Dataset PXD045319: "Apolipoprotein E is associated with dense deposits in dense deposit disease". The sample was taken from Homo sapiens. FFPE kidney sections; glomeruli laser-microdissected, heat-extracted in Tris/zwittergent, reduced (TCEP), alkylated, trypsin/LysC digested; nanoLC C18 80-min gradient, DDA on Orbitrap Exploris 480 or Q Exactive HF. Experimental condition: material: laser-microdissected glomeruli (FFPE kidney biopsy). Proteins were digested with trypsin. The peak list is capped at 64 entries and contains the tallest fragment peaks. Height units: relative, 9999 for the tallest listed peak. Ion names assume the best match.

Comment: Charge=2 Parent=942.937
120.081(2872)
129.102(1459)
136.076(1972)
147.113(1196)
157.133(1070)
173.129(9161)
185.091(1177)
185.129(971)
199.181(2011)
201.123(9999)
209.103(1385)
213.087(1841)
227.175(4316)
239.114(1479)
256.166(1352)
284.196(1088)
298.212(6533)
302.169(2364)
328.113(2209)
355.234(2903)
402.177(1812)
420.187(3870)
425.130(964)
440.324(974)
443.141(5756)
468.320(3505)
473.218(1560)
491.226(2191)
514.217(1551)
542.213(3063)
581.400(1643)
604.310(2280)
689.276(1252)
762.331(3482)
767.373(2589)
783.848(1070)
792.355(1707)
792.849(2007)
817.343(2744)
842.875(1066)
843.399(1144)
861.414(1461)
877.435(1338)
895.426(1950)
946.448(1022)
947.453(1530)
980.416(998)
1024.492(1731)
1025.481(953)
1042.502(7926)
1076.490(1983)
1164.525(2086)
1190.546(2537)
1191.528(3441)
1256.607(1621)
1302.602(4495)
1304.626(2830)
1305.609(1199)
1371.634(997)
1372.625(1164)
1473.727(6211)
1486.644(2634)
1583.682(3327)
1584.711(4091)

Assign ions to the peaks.
420.187 y3+ +HTY, 491.226 y4+ +A, 604.310 y5+ +L, 767.373 y6+ +Y, 895.426 y7+ +Q, 1042.502 y8+ +F, 1256.607 y10+ +DV, 1371.634 y11+ +D, 1486.644 y12+ +D, 1583.682 y13+ +P, 792.355 y13++, 842.875 y14++ +T, 201.123 b2+ +SL, 302.169 b3+ +T, 402.177 y3-H2O+, 473.218 y4-H2O+, 877.435 y7-H2O+, 1024.492 y8-H2O+, 1025.481 y8-NH3+, 783.848 y13-NH3++, 1584.711 b14-H2O+, 843.399 b15-H2O++, 173.129 a2+, 157.133 int(LA-CO), 185.091 int(PD-CO), 185.129 int(LA), 209.103 int(AH), 213.087 int(PD), 239.114 int(HT), 328.113 int(PDD), 443.141 int(PDDD), 542.213 int(PDDDV), 689.276 int(PDDDVF), 120.081 immonium F, 136.076 immonium Y, 1372.625 y11+ isotope

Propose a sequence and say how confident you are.
SLTPDDDVFQYLAHTY [99%]

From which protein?
Carboxypeptidase M (CPM, P14384), residues 214 to 229.

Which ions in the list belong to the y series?
y3, y4, y5, y6, y7, y8, y10, y11, y12, y13 and y14.

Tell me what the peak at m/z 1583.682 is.
m/z 1583.682 is assigned as y13+, that is, the last 13 residues (PDDDVFQYLAHTY), charge 1+.